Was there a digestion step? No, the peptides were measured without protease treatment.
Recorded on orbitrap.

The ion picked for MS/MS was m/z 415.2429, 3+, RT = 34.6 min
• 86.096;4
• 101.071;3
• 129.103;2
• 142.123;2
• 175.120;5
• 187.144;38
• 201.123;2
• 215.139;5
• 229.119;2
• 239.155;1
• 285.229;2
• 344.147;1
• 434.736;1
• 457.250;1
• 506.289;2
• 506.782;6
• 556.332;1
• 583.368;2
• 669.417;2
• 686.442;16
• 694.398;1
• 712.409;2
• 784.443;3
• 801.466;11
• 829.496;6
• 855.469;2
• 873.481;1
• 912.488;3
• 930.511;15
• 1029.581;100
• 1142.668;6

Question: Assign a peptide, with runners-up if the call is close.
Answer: TIVEDINKRR
Conf.: 99%

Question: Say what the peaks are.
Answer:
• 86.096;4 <imm L/I>
• 101.071;3 <unassigned>
• 129.103;2 <unassigned>
• 142.123;2 <unassigned>
• 175.120;5 <y1>
• 187.144;38 <a2>
• 201.123;2 <VE-CO internal>
• 215.139;5 <b2>
• 229.119;2 <VE internal>
• 239.155;1 <unassigned>
• 285.229;2 <unassigned>
• 344.147;1 <VED internal>
• 434.736;1 <unassigned>
• 457.250;1 <b8 2+>
• 506.289;2 <y8-H2O 2+>
• 506.782;6 <y8-NH3 2+>
• 556.332;1 <y4-NH3>
• 583.368;2 <unassigned>
• 669.417;2 <y5-NH3>
• 686.442;16 <y5>
• 694.398;1 <unassigned>
• 712.409;2 <unassigned>
• 784.443;3 <y6-NH3>
• 801.466;11 <y6>
• 829.496;6 <unassigned>
• 855.469;2 <unassigned>
• 873.481;1 <unassigned>
• 912.488;3 <unassigned>
• 930.511;15 <y7>
• 1029.581;100 <y8>
• 1142.668;6 <y9>

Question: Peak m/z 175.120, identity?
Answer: m/z 175.120, ion y1, the last residue (R), charge 1+.